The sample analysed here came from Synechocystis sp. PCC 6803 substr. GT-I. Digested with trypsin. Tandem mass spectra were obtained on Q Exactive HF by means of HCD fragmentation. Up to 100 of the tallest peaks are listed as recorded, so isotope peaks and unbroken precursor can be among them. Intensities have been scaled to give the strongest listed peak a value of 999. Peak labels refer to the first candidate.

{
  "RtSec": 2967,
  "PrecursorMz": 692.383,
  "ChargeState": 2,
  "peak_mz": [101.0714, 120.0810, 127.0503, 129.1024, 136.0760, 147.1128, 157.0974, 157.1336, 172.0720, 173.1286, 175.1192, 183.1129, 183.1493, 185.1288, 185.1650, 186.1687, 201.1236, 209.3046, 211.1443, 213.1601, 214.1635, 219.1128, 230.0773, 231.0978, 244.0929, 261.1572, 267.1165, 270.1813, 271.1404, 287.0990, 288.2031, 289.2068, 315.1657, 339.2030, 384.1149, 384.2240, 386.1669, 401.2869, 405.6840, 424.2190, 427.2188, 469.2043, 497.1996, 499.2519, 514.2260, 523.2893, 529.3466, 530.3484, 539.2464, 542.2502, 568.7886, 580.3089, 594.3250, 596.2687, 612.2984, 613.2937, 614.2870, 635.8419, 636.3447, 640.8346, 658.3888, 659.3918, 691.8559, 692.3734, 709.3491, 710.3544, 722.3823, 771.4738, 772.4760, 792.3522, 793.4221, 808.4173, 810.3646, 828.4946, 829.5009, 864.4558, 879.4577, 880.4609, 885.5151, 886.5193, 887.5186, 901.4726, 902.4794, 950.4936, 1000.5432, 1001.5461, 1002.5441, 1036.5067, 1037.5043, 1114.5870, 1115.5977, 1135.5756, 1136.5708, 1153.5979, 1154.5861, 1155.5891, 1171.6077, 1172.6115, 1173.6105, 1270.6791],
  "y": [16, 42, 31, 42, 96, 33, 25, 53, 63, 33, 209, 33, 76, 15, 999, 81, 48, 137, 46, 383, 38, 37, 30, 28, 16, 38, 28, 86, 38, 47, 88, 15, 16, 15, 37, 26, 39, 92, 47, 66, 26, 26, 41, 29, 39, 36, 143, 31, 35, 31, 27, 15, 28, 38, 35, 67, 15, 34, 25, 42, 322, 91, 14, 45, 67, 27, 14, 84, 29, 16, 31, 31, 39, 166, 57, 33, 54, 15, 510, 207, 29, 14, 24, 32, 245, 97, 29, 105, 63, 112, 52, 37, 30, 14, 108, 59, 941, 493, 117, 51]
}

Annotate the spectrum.
101.0714 [imm Q], 129.1024 [int(VG-CO)], 157.0974 [int(VG)], 172.0720 [int(GN)], 175.1192 [y1], 185.1650 [a2], 186.1687 [a2 13C], 213.1601 [b2], 214.1635 [b2 13C], 230.0773 [int(ND)], 270.1813 [b3], 271.1404 [int(VGN)], 287.0990 [int(GND)], 288.2031 [y2], 289.2068 [y2 13C], 384.2240 [b4], 386.1669 [int(VGND)], 401.2869 [y3], 499.2519 [b5], 529.3466 [y4], 530.3484 [y4 13C], 539.2464 [b6-NH3], 596.2687 [b7-NH3], 613.2937 [b7], 635.8419 [y12(2+)], 636.3447 [y12(2+) 13C], 658.3888 [y5], 659.3918 [y5 13C], 709.3491 [b8-NH3], 710.3544 [b8-NH3 13C], 771.4738 [y6], 772.4760 [y6 13C], 828.4946 [y7], 829.5009 [y7 13C], 885.5151 [y8], 886.5193 [y8 13C], 887.5186 [y8 13C2], 1000.5432 [y9], 1001.5461 [y9 13C], 1002.5441 [y9 13C2], 1114.5870 [y10], 1115.5977 [y10 13C], 1153.5979 [y11-H2O], 1154.5861 [y11-NH3], 1155.5891 [y11-NH3 13C], 1171.6077 [y11], 1172.6115 [y11 13C], 1173.6105 [y11 13C2], 1270.6791 [y12]

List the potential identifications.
{"LVGNDGGIEQLLR": "99%"}

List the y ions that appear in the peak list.
y1, y2, y3, y4, y5, y6, y7, y8, y9, y10, y11 and y12.

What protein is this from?
Slr0869 protein (slr0869, P73765), residues 610 to 622.